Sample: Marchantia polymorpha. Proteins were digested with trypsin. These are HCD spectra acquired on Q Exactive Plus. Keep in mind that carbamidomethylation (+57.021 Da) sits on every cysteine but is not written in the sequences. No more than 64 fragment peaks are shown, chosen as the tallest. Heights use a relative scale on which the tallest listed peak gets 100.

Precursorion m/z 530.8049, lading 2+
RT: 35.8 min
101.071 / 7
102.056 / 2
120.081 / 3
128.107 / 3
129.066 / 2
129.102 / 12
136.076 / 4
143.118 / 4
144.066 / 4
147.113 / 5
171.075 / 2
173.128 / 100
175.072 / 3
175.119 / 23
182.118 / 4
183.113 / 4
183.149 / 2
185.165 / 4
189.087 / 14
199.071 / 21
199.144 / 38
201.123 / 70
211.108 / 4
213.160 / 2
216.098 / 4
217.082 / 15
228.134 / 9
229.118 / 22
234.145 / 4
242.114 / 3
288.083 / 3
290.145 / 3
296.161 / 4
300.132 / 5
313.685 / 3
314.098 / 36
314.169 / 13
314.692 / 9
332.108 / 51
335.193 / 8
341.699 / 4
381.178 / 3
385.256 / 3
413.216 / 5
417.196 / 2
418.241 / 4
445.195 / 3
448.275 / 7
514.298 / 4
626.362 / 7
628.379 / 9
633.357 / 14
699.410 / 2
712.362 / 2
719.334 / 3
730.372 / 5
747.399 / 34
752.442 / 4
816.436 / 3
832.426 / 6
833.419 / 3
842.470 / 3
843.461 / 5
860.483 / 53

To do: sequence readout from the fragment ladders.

The precursor at m/z 530.8049, charge 2+, has a neutral mass of 1059.595 Da.

y series, reading in from the C-terminus, initial value water plus a proton (19.018):
y1 147.113: +128.095 = K
y2 234.145: +87.032 = S
y3 335.193: +101.048 = T
y4 448.275: +113.082 = L/I
y6 633.357: +185.082 = maybe A + N, or G + Q; order not shown
y7 747.399: +114.042 = N
y8 860.483: +113.084 = L/I
Gap from the last y ion to MH+: 200.12 = maybe L/I + S, or T + V; order not shown

Combined: <gap 200.12>LN<gap 185.082>LTSK. These steps give only the mass of each gap. Leu and Ile weigh the same, so both are written L.

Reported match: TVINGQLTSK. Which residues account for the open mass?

TV accounts for the 200.12 gap (calc. 200.116).
GQ accounts for the 185.082 gap (calc. 185.080).
Its calculated mass is 1059.592 Da, and the precursor gives 1059.595.

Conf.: confident, 99%
Peak assignments: immonium Q 101.071, y1-H2O 129.102, y1 147.113, int. TS-H2O 171.075, a2 173.128, b2-H2O 183.113, int. VI-CO 185.165, int. TS 189.087, b2 201.123, int. VI 213.160, int. IN 228.134, y2 234.145, int. NGQ 300.132, y3 335.193, int. INGQ 413.216, y4 448.275, y6 633.357, y7-NH3 730.372, y7 747.399, y8-H2O 842.470, y8-NH3 843.461, y8 860.483